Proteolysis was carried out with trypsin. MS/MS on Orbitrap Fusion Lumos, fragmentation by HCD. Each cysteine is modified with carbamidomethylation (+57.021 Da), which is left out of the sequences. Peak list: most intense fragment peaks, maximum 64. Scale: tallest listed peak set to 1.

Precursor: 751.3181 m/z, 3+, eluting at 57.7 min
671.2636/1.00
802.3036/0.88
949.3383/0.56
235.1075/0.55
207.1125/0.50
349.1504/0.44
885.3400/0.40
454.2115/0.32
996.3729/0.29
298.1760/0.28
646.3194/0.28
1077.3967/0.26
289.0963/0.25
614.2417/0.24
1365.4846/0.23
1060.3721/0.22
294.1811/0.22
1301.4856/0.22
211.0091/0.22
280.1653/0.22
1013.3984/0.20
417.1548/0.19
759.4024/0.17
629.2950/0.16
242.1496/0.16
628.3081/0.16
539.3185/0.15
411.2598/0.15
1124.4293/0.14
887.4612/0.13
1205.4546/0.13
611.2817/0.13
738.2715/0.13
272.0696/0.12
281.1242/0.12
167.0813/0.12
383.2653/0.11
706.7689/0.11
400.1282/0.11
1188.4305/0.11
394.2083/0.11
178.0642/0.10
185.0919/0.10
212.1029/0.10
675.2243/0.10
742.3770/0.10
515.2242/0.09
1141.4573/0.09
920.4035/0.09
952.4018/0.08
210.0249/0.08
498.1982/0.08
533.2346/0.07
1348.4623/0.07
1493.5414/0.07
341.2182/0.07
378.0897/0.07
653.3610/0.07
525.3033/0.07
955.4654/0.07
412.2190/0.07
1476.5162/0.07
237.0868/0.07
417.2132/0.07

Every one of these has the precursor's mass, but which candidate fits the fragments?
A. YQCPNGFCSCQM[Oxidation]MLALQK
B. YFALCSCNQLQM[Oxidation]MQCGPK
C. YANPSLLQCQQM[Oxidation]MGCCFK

Candidate C, YANPSLLQCQQM[Oxidation]MGCCFK. b and y ions that find a matching peak: 0 for A, 0 for B and 17 for C.

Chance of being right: 0.98
Peak annotations: 167.0813 [internal PS-H2O], 185.0919 [internal PS], 207.1125 [a2], 212.1029 [internal NP], 235.1075 [b2], 242.1496 [internal LQ], 280.1653 [internal PSL-H2O], 289.0963 [internal QC], 294.1811 [y2], 298.1760 [internal PSL], 349.1504 [b3], 378.0897 [internal GCC], 411.2598 [internal PSLL], 412.2190 [internal NPSL], 417.1548 [internal QCQ], 454.2115 [y3], 515.2242 [b5-H2O], 533.2346 [b5], 539.3185 [internal PSLLQ], 614.2417 [y4], 628.3081 [b6-H2O], 629.2950 [b6-NH3], 646.3194 [b6], 671.2636 [y5], 742.3770 [b7-NH3], 759.4024 [b7], 802.3036 [y6], 885.3400 [y7-CH4SO], 887.4612 [b8], 920.4035 [y15-CH4SO++], 949.3383 [y7], 952.4018 [y15++], 1013.3984 [y8-CH4SO], 1060.3721 [y8-NH3], 1077.3967 [y8], 1141.4573 [y9-CH4SO], 1188.4305 [y9-NH3], 1205.4546 [y9], 1301.4856 [y10-CH4SO], 1348.4623 [y10-NH3], 1365.4846 [y10], 1476.5162 [y11-NH3], 1493.5414 [y11]